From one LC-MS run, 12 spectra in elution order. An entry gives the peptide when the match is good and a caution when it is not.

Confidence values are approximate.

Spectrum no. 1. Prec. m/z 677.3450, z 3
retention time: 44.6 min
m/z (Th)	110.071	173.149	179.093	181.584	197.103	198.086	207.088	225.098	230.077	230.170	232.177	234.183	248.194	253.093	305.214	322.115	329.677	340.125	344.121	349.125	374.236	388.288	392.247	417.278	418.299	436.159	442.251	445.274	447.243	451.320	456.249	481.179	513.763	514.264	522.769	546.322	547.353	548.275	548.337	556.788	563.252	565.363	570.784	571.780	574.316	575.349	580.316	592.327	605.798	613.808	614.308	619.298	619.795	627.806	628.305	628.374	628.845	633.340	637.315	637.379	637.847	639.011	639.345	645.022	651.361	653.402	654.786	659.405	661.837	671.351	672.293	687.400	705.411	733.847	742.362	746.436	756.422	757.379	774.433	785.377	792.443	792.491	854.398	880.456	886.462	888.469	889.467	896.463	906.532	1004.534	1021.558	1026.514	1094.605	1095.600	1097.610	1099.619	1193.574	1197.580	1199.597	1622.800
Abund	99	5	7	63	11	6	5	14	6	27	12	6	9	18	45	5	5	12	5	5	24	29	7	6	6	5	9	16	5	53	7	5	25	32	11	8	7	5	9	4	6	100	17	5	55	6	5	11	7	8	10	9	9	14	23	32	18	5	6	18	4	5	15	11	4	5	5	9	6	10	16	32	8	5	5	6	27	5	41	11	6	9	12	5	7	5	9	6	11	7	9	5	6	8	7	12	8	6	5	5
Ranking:
#1 [TMTpro]-S[Phospho]AELSHDNNINK[TMTpro], probability 99%
Peak assignments:
110.071  H immonium
197.103  SH-CO internal
207.088  SH-H2O internal
225.098  SH internal
230.077  DN internal
253.093  HD internal
305.214  whole tag
322.115  SHD-H2O internal
340.125  SHD internal
344.121  DNN internal
445.274  b2-H3PO4
451.320  y1
456.249  b6-H3PO4(2+)
481.179  HDNN internal
513.763  b7-H3PO4(2+)
547.353  y2-H2O
548.337  y2-NH3
565.363  y2
570.784  b8-H3PO4(2+)
574.316  b3-H3PO4
627.806  b9-H3PO4(2+)
672.293  b3
687.400  b4-H3PO4
757.379  a4
774.433  b5-H3PO4
785.377  b4
792.491  y4
854.398  b5-H2O
906.532  y5
1004.534  y6-NH3
1021.558  y6
1026.514  b7-H3PO4

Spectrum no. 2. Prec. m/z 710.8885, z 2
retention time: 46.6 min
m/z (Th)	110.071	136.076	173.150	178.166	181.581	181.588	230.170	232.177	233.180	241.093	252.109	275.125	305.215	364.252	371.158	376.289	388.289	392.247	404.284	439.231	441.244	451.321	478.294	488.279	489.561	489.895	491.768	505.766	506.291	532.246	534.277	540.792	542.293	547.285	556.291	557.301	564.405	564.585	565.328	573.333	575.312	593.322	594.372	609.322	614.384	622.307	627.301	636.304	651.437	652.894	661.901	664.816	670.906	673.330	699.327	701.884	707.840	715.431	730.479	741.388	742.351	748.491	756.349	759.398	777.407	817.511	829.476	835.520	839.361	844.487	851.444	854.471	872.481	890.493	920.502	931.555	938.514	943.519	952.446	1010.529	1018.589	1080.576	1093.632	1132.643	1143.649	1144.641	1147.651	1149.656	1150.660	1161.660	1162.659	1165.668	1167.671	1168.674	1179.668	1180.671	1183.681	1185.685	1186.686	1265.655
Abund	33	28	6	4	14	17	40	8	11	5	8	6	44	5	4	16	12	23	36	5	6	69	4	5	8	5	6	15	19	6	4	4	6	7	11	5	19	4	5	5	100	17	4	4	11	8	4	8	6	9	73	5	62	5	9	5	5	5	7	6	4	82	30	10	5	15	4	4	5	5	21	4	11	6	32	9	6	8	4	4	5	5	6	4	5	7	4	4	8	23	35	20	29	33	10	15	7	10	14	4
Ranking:
#1 [TMTpro]-SNS[Phospho]PSLK[TMTpro], probability 99%
Peak assignments:
305.215  whole tag
364.252  a1
392.247  b1
451.321  y1
478.294  a2
488.279  b2-H2O
506.291  b2
564.405  y2
575.312  b3-H3PO4
651.437  y3
661.901  precursor-H3PO4(2+)
701.884  precursor-H2O(2+)
730.479  y4-H2O
748.491  y4
759.398  b5-H3PO4
817.511  y5-H3PO4
839.361  b5-H2O
872.481  b6-H3PO4
931.555  y6-H3PO4
952.446  b6-H2O

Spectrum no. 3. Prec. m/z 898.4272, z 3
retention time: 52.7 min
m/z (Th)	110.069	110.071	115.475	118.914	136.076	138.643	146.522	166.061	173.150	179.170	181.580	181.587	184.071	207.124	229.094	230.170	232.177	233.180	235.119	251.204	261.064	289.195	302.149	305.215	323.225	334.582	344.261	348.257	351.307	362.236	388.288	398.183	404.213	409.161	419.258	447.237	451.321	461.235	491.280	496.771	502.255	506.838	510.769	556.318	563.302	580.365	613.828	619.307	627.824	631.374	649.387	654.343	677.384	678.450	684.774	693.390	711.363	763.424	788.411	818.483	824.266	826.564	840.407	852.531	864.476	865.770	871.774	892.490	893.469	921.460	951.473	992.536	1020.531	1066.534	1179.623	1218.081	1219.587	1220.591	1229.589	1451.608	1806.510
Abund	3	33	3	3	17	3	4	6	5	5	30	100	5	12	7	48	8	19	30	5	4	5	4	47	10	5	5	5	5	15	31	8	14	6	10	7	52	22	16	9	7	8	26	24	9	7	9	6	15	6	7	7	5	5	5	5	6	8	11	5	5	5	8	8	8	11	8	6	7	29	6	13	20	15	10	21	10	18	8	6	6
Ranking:
#1 [TMTpro]-GEYGEGT[Phospho]DDEEDK[TMTpro]EK[TMTpro], probability 90%
Peak assignments:
136.076  Y immonium
305.215  whole tag
362.236  b1
451.321  y1
491.280  b2
506.838  y3(2+)
580.365  y2
654.343  b3
693.390  y6(2+)
711.363  b4
840.407  b5
865.770  precursor-H3PO4(3+)

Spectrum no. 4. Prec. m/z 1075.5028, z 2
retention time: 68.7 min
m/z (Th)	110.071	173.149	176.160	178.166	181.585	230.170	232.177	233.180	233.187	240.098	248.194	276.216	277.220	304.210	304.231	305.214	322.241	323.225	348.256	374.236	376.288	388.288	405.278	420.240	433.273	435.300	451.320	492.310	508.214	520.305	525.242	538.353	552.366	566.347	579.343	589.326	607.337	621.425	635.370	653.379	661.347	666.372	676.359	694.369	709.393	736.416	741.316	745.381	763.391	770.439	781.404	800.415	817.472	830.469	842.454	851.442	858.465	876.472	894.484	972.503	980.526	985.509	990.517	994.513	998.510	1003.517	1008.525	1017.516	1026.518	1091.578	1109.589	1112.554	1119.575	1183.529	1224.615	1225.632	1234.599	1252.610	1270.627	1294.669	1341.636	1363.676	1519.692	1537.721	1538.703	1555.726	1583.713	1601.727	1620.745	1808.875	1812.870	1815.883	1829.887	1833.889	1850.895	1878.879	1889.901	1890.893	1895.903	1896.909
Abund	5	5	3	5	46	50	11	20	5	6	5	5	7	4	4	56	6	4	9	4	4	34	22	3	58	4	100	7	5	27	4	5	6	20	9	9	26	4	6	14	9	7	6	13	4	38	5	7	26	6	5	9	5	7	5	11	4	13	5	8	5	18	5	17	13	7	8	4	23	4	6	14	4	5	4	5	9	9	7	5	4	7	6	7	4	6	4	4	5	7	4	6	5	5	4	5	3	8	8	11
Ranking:
#1 [TMTpro]-QSSSSLNFDM[Oxidation]S[Phospho]DK[TMTpro], probability 75%
#2 [TMTpro]-QSSSS[Phospho]LNFDM[Oxidation]SDK[TMTpro], probability 25%
Peak assignments (top candidate):
305.214  whole tag
405.278  a1
433.273  b1
451.320  y1
492.310  a2
520.305  b2
566.347  y2
579.343  a3
589.326  b3-H2O
607.337  b3
635.370  y3-H3PO4
666.372  a4
676.359  b4-H2O
694.369  b4
763.391  b5-H2O
781.404  b5
876.472  b6-H2O
894.484  b6
990.517  b7-H2O
1008.525  b7
1026.518  precursor-H3PO4(2+)
1252.610  b9-H2O
1270.627  b9

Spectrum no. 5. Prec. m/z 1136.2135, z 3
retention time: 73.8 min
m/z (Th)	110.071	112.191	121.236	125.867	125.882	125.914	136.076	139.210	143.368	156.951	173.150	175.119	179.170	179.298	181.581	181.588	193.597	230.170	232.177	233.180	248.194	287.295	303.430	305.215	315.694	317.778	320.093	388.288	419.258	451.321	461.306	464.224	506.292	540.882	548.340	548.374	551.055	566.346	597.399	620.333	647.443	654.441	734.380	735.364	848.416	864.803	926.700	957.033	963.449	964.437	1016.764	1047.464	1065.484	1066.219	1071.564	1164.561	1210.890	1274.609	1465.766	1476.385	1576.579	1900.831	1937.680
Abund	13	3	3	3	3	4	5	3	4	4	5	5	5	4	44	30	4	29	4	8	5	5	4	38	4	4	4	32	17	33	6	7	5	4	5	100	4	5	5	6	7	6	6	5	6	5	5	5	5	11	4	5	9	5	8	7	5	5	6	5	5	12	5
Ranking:
#1 [TMTpro]-NSNNNDTVGNS[Phospho]S[Phospho]STEDINK[TMTpro]VPK[TMTpro], probability 15%
#2 [TMTpro]-NSNNNDTVGNSS[Phospho]S[Phospho]TEDINK[TMTpro]VPK[TMTpro], probability 15%
#3 [TMTpro]-NSNNNDTVGNS[Phospho]SS[Phospho]TEDINK[TMTpro]VPK[TMTpro], probability 15%
#4 [TMTpro]-NSNNNDT[Phospho]VGNS[Phospho]SSTEDINK[TMTpro]VPK[TMTpro], probability 10%
Peak assignments (top candidate):
305.215  whole tag
419.258  b1
451.321  y1
506.292  b2
548.374  y2
597.399  y5(2+)
620.333  b3
647.443  y3
734.380  b4
848.416  b5
963.449  b6
1047.464  b7-NH3

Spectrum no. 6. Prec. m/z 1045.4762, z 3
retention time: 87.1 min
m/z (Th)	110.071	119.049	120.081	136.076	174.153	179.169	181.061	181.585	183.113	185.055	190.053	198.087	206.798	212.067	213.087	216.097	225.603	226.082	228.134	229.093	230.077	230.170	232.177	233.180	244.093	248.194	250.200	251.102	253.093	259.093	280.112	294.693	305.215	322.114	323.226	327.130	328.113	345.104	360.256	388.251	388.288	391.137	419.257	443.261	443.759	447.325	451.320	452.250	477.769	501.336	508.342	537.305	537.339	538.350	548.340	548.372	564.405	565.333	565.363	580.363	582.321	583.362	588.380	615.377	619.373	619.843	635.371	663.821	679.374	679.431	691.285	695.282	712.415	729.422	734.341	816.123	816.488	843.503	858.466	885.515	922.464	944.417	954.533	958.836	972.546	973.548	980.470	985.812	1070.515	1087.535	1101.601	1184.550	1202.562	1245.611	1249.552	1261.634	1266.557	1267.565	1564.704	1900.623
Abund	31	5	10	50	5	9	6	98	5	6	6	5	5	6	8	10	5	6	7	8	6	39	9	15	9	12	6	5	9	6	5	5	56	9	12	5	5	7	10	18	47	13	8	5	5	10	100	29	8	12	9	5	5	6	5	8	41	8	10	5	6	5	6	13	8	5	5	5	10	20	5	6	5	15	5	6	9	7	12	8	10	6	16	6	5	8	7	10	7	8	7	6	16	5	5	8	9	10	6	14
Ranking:
#1 [TMTpro]-M[Oxidation]INNENDDYTNIC[Carbamidomethyl]FSS[Phospho]HDIK[TMTpro], probability 90%
#2 [TMTpro]-M[Oxidation]INNENDDYTNIC[Carbamidomethyl]FS[Phospho]SHDIK[TMTpro], probability 10%
Peak assignments (top candidate):
110.071  H immonium
120.081  F immonium
136.076  Y immonium
305.215  whole tag
345.104  NDD internal
443.261  y5-H3PO4(2+)
443.759  y5-H3PO4(2+) 13C
451.320  y1
452.250  b1
501.336  b2-CH4SO
537.339  a2
564.405  y2
565.333  b2
615.377  b3-CH4SO
679.374  b3
679.431  y3
729.422  b4-CH4SO
816.488  y4
858.466  b5-CH4SO
885.515  y5-H3PO4
922.464  b5
972.546  y6-H3PO4
1070.515  y6
1087.535  b7-CH4SO
1202.562  b8-CH4SO
1266.557  b8
1267.565  b8 13C

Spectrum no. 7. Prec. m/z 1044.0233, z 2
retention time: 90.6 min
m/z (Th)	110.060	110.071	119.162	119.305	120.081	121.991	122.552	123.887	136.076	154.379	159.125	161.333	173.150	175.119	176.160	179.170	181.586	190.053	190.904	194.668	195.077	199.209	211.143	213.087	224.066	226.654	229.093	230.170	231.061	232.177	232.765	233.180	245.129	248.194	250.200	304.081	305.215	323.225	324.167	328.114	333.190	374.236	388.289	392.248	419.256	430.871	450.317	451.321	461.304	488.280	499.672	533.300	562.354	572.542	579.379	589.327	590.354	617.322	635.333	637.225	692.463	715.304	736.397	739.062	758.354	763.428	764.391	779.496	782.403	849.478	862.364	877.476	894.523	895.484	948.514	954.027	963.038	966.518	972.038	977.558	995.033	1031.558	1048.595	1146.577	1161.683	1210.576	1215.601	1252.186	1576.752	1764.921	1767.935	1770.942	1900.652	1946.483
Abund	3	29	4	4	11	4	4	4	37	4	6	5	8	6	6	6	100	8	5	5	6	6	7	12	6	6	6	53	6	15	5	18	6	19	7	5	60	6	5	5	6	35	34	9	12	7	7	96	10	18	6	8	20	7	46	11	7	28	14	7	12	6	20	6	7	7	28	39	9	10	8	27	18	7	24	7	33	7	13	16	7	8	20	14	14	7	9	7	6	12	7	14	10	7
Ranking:
#1 [TMTpro]-S[Phospho]NEFLAM[Oxidation]DSIQK[TMTpro], probability 99%
Peak assignments:
120.081  F immonium
305.215  whole tag
451.321  y1
488.280  b2-H3PO4
562.354  y2-NH3
579.379  y2
617.322  b3-H3PO4
692.463  y3
715.304  b3
764.391  b4-H3PO4
779.496  y4
862.364  b4
877.476  b5-H3PO4
894.523  y5
948.514  b6-H3PO4
977.558  y6-CH4SO
995.033  precursor-H3PO4(2+)
1048.595  y7-CH4SO
1161.683  y8-CH4SO
1210.576  b8-H3PO4

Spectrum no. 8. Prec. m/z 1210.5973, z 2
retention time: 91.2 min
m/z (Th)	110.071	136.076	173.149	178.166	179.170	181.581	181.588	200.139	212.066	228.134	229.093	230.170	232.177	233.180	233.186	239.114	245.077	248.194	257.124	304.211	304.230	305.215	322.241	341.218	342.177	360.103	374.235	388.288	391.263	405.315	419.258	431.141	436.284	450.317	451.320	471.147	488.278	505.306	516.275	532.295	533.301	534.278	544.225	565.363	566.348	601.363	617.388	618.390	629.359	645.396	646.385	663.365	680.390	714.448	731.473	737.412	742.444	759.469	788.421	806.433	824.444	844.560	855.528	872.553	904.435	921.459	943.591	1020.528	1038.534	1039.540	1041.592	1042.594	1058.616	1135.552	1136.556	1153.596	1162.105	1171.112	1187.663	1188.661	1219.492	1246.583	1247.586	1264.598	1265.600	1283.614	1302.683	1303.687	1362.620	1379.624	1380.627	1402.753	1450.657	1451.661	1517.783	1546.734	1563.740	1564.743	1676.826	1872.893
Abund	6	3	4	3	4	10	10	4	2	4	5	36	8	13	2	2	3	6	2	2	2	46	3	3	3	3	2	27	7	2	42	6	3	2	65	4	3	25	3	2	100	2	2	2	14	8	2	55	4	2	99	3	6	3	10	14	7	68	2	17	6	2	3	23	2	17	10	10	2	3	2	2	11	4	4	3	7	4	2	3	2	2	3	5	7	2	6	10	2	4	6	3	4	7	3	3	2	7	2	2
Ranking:
#1 [TMTpro]-NNIILADEDVDS[Phospho]GNDK[TMTpro], probability 99%
Peak assignments:
200.139  NI-CO internal
228.134  NI internal
245.077  DE internal
305.215  whole tag
341.218  NII internal
360.103  DED internal
391.263  a1
419.258  b1
431.141  ADED internal
451.320  y1
505.306  a2
516.275  b2-NH3
533.301  b2
566.348  y2
618.390  a3
629.359  b3-NH3
646.385  b3
663.365  y3-NH3
680.390  y3
731.473  a4
737.412  y4
742.444  b4-NH3
759.469  b4
806.433  y5-H3PO4
844.560  a5
855.528  b5-NH3
872.553  b5
921.459  y6-H3PO4
943.591  b6
1020.528  y7-H3PO4
1041.592  b7-NH3
1042.594  b7-NH3 13C
1058.616  b7
1135.552  y8-H3PO4
1136.556  y8-H3PO4 13C
1187.663  b8
1264.598  y9-H3PO4
1265.600  y9-H3PO4 13C
1302.683  b9
1303.687  b9 13C
1379.624  y10-H3PO4
1380.627  y10-H3PO4 13C
1450.657  y11-H3PO4
1451.661  y11-H3PO4 13C
1563.740  y12-H3PO4
1676.826  y13-H3PO4

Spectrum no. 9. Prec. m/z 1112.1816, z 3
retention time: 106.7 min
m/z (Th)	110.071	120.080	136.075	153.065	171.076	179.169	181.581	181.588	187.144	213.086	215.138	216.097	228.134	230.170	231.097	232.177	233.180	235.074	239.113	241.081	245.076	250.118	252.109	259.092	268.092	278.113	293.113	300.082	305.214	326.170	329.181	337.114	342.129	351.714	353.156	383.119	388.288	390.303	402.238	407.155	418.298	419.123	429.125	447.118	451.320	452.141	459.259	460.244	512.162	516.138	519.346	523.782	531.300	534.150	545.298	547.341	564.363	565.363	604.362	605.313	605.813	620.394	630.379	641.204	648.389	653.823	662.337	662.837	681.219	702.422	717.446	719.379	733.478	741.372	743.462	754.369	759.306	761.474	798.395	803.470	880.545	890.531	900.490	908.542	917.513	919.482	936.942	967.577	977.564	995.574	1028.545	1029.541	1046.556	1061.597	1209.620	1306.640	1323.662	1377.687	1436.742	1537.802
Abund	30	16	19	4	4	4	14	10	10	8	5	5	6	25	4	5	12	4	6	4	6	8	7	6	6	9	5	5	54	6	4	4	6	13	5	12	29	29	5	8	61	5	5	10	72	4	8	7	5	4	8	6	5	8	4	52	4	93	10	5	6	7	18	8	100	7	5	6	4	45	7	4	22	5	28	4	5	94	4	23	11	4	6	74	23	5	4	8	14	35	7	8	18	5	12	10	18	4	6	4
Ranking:
#1 [TMTpro]-IETIFSM[Oxidation]S[Phospho]DDEETINYENTHNK[TMTpro], probability 95%
Peak assignments:
110.071  H immonium
120.080  F immonium
136.075  Y immonium
187.144  TI-CO internal
213.086  ET-H2O internal
215.138  TI internal
216.097  NT internal
228.134  IN internal
231.097  ET internal
235.074  SM[Oxidation] internal
239.113  TH internal
241.081  EE-H2O internal
245.076  DE internal
250.118  NY-CO internal
252.109  HN internal
259.092  EE internal
278.113  NY internal
293.113  YE internal
305.214  whole tag
329.181  TIN internal
351.714  y3(2+)
353.156  NTH internal
390.303  a1
402.238  y4(2+)
407.155  NYE internal
418.298  b1
451.320  y1
459.259  y5(2+)
519.346  a2
523.782  y6(2+)
547.341  b2
565.363  y2
605.313  y7(2+)
605.813  y7(2+) 13C
620.394  a3
630.379  b3-H2O
648.389  b3
653.823  y8-NH3(2+)
662.337  y8(2+)
662.837  y8(2+) 13C
702.422  y3
733.478  a4
743.462  b4-H2O
761.474  b4
803.470  y4
880.545  a5
890.531  b5-H2O
900.490  y5-NH3
908.542  b5
917.513  y5
967.577  a6
977.564  b6-H2O
995.574  b6
1028.545  y6-H2O
1029.541  y6-H2O 13C
1046.556  y6
1209.620  y7
1306.640  y8-NH3
1323.662  y8
1436.742  y9
1537.802  y10

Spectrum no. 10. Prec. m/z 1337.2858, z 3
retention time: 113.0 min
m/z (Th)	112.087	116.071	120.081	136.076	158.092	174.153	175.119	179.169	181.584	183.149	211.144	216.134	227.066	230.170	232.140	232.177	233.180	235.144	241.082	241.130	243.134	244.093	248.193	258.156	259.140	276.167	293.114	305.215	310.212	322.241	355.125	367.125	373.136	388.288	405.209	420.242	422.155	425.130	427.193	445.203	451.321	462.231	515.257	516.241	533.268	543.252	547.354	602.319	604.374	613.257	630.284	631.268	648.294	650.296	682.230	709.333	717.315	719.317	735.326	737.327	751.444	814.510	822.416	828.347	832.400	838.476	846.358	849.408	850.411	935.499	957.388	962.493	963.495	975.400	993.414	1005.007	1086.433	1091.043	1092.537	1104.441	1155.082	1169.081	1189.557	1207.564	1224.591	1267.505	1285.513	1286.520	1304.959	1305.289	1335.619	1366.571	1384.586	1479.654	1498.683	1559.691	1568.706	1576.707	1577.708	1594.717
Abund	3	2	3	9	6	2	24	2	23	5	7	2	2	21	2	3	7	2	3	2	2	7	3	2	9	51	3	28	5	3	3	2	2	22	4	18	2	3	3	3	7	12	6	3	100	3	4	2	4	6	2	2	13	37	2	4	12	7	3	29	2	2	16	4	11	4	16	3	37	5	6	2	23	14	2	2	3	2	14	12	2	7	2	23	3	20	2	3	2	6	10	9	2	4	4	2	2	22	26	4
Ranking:
#1 [TMTpro]-DDDSLLEDQYSFGNK[TMTpro]PIVYEEES[Phospho]DAGETR, probability 98%
Peak assignments:
112.087  R-NH3 immonium
120.081  F immonium
136.076  Y immonium
158.092  y1-NH3
175.119  y1
183.149  PI-CO internal
211.144  PI internal
243.134  LE internal
244.093  DQ internal
258.156  y2-H2O
259.140  y2-NH3
276.167  y2
293.114  YE internal
305.215  whole tag
310.212  PIV internal
355.125  EDQ-H2O internal
373.136  EDQ internal
405.209  y3
420.242  b1
422.155  YEE internal
445.203  y4-NH3
462.231  y4
515.257  y5-H2O
516.241  y5-NH3
533.268  y5
547.354  NK[TMTpro] internal
602.319  PIVYE internal
604.374  GNK[TMTpro] internal
630.284  y6-H2O
631.268  y6-NH3
648.294  y6
650.296  b3
709.333  a4
717.315  y7-H3PO4
719.317  b4-H2O
737.327  b4
751.444  FGNK[TMTpro] internal
822.416  a5
832.400  b5-H2O
846.358  y8-H3PO4
850.411  b5
935.499  a6
963.495  b6
975.400  y9-H3PO4
1005.007  y15-H3PO4(2+)
1092.537  b7
1104.441  y10-H3PO4
1189.557  b8-H2O
1207.564  b8
1267.505  y11-H3PO4
1335.619  b9
1366.571  y12-H3PO4
1479.654  y13-H3PO4
1498.683  b10
1576.707  y14-H3PO4
1577.708  y14-H3PO4 13C

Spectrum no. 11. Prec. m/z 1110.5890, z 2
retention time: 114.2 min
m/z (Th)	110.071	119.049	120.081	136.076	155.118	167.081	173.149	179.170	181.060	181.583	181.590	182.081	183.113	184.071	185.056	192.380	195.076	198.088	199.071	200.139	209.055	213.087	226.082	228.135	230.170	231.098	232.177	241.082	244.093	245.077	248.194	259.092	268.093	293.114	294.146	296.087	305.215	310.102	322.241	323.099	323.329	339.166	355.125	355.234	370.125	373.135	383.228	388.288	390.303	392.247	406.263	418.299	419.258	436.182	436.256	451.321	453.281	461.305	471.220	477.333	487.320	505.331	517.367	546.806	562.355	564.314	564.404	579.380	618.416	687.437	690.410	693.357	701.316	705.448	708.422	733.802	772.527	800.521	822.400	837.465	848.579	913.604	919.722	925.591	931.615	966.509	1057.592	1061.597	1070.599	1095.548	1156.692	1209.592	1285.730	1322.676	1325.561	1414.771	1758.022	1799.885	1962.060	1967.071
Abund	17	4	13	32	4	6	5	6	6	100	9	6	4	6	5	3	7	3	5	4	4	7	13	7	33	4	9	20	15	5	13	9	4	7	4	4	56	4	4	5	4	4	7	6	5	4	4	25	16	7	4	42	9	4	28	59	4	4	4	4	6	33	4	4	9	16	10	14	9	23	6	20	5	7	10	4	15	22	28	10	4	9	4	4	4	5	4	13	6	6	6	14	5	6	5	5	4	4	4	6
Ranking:
#1 [TMTpro]-LSIS[Phospho]IINEEEEQK[TMTpro], probability 99%
Peak assignments:
305.215  whole tag
355.125  NEE-H2O internal
373.135  NEE internal
390.303  a1
418.299  b1
451.321  y1
477.333  a2
487.320  b2-H2O
505.331  b2
562.355  y2-NH3
579.380  y2
618.416  b3
687.437  b4-H3PO4
690.410  y3-H2O
708.422  y3
800.521  b5-H3PO4
837.465  y4
913.604  b6-H3PO4
966.509  y5
1061.597  precursor-H3PO4(2+)
1095.548  y6
1156.692  b8-H3PO4
1209.592  y7
1285.730  b9-H3PO4
1322.676  y8
1414.771  b10-H3PO4

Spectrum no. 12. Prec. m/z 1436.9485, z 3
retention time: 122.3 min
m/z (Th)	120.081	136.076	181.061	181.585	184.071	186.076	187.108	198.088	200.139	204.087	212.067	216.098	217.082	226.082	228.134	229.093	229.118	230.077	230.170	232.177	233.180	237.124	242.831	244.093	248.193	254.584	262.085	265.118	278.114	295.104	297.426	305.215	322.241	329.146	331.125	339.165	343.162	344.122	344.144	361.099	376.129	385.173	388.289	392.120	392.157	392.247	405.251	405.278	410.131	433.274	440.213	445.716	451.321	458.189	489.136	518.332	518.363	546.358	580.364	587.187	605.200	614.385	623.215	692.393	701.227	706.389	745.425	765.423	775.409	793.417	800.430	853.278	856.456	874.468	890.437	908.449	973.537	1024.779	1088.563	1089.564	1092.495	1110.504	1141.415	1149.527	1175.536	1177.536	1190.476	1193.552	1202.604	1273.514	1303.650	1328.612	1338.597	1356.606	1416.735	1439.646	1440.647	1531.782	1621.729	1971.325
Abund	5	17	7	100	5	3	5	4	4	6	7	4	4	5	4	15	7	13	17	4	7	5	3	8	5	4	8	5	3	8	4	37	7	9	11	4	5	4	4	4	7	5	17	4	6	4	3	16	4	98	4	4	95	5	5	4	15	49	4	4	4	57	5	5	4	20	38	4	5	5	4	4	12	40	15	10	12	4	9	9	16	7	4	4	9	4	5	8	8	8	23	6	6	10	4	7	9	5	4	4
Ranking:
#1 [TMTpro]-QIC[Carbamidomethyl]SDS[Phospho]DTYTYNNM[Oxidation]NNNDVENITNDVEMYK[TMTpro], probability 80%
#2 [TMTpro]-QIC[Carbamidomethyl]SDSDT[Phospho]YTYNNM[Oxidation]NNNDVENITNDVEMYK[TMTpro], probability 5%
Peak assignments (top candidate):
136.076  Y immonium
198.088  TN-H2O internal
200.139  NI-CO internal
216.098  TN internal
217.082  DT internal
226.082  EN-H2O internal
228.134  NI internal
229.093  NN internal
229.118  VE internal
230.077  ND internal
237.124  TY-CO internal
244.093  EN internal
262.085  NM[Oxidation] internal
265.118  TY internal
278.114  YN internal
305.215  whole tag
329.146  NDV internal
331.125  TND internal
343.162  VEN internal
344.122  NND internal
344.144  DVE internal
376.129  NNM[Oxidation] internal
392.157  YNN internal
405.278  a1
433.274  b1
451.321  y1
458.189  NDVE internal
518.363  a2
546.358  b2
614.385  y2
706.389  b3
745.425  y3
765.423  a4
775.409  b4-H2O
793.417  b4
856.456  y4-H2O
874.468  y4
890.437  b5-H2O
908.449  b5
973.537  y5
1088.563  y6
1089.564  y6 13C
1092.495  b7-H3PO4
1190.476  b7
1193.552  b8-H3PO4
1202.604  y7
1273.514  b8-H2O
1303.650  y8
1356.606  b9-H3PO4
1416.735  y9

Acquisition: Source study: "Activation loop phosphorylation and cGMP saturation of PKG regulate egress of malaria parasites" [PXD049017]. The sample originates from Plasmodium falciparum 3D7. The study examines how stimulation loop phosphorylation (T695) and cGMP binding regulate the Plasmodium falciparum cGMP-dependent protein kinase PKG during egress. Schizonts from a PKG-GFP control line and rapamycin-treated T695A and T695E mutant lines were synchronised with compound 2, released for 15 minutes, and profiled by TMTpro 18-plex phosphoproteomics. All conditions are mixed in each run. Digest: trypsin. Acquisition details: instrument Orbitrap Eclipse, fragmentation HCD.